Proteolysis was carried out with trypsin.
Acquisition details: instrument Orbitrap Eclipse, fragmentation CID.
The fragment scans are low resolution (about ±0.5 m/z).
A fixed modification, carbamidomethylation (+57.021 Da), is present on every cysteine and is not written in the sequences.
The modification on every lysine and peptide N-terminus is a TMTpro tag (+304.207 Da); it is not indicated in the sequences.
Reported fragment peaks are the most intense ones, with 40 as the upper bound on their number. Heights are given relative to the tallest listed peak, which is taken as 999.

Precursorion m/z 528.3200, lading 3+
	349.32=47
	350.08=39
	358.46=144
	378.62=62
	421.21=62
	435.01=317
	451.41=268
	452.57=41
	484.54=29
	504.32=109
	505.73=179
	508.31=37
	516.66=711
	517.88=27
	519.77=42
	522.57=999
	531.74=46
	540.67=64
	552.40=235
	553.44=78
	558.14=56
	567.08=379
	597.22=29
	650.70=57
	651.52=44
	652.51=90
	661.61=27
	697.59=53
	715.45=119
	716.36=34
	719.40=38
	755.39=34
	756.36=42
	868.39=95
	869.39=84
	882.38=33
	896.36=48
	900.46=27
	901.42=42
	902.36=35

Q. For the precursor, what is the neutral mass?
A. Neutral mass: 1581.938 Da; formula: (m/z − 1.00728) × 3.

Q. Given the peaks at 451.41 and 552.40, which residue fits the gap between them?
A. The observed gap, 100.99, agrees with the residue mass of threonine (T), 101.05.

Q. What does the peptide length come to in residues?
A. 9 residues.

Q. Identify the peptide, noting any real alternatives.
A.
#1 QAPPGLYTK - 0.98

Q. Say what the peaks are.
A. y1 = 451.41 | y2 = 552.40 | y3 = 715.45 | y3++ = 358.46 | b2 = 504.32 | b5 = 755.39 | b6 = 868.39 | b6++ = 435.01 | b7++ = 516.66 | b8++ = 567.08 | prec-H2O+++ = 522.57 | y1 iso1 = 452.57 | y2 iso1 = 553.44 | y3 iso1 = 716.36

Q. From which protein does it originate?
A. Argininosuccinate synthase (Ass1, P16460), residues 201 to 209.